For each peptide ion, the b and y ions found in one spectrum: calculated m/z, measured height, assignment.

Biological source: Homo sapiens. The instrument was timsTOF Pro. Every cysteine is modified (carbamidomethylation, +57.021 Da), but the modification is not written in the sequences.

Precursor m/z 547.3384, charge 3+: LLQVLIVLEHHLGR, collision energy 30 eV
{345.2245, 36} y3
{355.2340, 59} b3
{374.6961, 64} y6 2+
{431.2381, 53} y7 2+
{454.3024, 40} b4
{480.7723, 78} y8 2+
{482.2834, 51} y4
{537.3143, 76} y9 2+
{567.3865, 57} b5
{593.8564, 36} y10 2+
{619.3423, 60} y5
{643.3906, 69} y11 2+
{707.4199, 100} y12 2+
{748.3849, 30} y6
{763.9619, 43} y13 2+
{861.4689, 30} y7
{960.5374, 27} y8
{1073.6215, 45} y9
{1186.7054, 13} y10

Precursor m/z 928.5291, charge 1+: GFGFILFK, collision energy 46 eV
{407.2653, 34} y3
{409.1870, 100} b4
{520.3494, 52} y4
{522.2711, 72} b5
{635.3552, 94} b6
{667.4178, 22} y5
{724.4392, 35} y6
{782.4236, 49} b7

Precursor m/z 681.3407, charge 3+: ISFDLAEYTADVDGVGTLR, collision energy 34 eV
{288.2030, 28} y2
{389.2507, 18} y3
{463.2187, 78} b4
{545.3406, 66} y5
{602.3621, 65} y6
{647.3399, 51} b6
{717.3890, 100} y7
{776.3825, 74} b7
{816.4574, 71} y8
{931.4843, 43} y9
{1002.5214, 22} y10
{1103.5691, 39} y11
{1226.5576, 21} b11
{1395.6750, 46} y13

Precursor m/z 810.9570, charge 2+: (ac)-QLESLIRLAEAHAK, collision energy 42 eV
{626.3256, 25} y6
{726.4033, 100} b6
{739.4097, 41} y7
{882.5043, 58} b7
{995.5884, 64} b8
{1195.6681, 6} b10
{1266.7052, 48} b11
{1337.7535, 39} y12

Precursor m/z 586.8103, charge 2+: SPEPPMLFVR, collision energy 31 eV
{314.1347, 56} b3
{411.1874, 80} b4
{421.2558, 78} y3
{665.3803, 56} y5
{762.4331, 69} y6
{859.4858, 100} y7
{988.5284, 22} y8
{1085.5812, 44} y9

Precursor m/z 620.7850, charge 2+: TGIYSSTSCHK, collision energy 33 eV
{272.1605, 58} b3
{284.1717, 41} y2
{435.2238, 37} b4
{444.2024, 55} y3
{531.2344, 23} y4
{632.2820, 22} y5
{719.3141, 23} y6
{806.3461, 100} y7
{957.3983, 16} b9
{969.4095, 58} y8
{1082.4935, 8} y9
{1139.5150, 12} y10

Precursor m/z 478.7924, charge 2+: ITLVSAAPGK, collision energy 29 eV
{301.1870, 100} y3
{372.2242, 59} y4
{530.2933, 64} y6
{629.3617, 47} y7
{742.4457, 43} y8
{843.4935, 25} y9

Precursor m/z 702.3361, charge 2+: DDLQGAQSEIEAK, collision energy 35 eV
{344.1452, 84} b3
{347.1925, 79} y3
{460.2766, 100} y4
{472.2038, 84} b4
{529.2253, 63} b5
{589.3192, 49} y5
{600.2624, 68} b6
{676.3512, 84} y6
{804.4098, 91} y7
{875.4469, 53} y8
{932.4683, 10} y9
{1060.5270, 71} y10

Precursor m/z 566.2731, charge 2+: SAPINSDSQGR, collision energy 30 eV
{256.1292, 61} b3
{360.1990, 34} y3
{447.2310, 20} y4
{483.2562, 31} b5
{562.2580, 100} y5
{570.2882, 18} b6
{649.2900, 44} y6
{763.3329, 75} y7
{876.4170, 29} y8
{973.4697, 30} y9